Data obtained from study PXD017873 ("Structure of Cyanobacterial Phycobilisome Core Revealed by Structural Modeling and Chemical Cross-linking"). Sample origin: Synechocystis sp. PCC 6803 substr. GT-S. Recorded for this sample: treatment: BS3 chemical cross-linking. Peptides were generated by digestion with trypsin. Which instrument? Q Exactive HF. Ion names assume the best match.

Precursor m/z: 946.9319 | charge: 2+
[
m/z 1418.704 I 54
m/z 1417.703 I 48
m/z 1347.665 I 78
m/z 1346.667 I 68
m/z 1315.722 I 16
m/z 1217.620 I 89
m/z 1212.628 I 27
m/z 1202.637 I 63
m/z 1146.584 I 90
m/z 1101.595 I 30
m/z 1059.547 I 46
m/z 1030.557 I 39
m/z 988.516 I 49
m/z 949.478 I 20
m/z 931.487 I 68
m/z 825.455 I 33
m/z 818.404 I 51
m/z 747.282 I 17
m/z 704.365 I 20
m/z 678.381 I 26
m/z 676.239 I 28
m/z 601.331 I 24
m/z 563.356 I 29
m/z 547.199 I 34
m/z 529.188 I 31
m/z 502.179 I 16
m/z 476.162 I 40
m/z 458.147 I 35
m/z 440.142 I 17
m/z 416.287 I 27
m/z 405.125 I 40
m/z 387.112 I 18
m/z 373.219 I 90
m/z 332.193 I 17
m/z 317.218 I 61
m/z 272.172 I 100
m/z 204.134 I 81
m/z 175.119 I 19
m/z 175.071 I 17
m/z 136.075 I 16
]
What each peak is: 204.134 [y2], 317.218 [y3], 416.287 [y4], 563.356 [y5], 678.381 [y6], 825.455 [y7], 988.516 [y8], 1059.547 [y9], 1146.584 [y10], 1217.620 [y11], 1346.667 [y12], 1417.703 [y13], 175.071 [b2], 405.125 [b4], 476.162 [b5], 547.199 [b6], 676.239 [b7], 747.282 [b8], 387.112 [b4-H2O], 458.147 [b5-H2O], 529.188 [b6-H2O], 136.075 [Y immonium], 1347.665 [y12 isotope], 1418.704 [y13 isotope]
Possible sequences:
* SSDDAAEASAYFDFVIGK: very high, 99%
Mass error: +0.9 ppm
Cleavages seen: 14 of 17
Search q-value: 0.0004
From protein: Allophycocyanin alpha chain (apcA, Q01951)
Protein positions: 142-159
Organism: Synechocystis sp.
Residues whose order the peaks leave open: G17-K18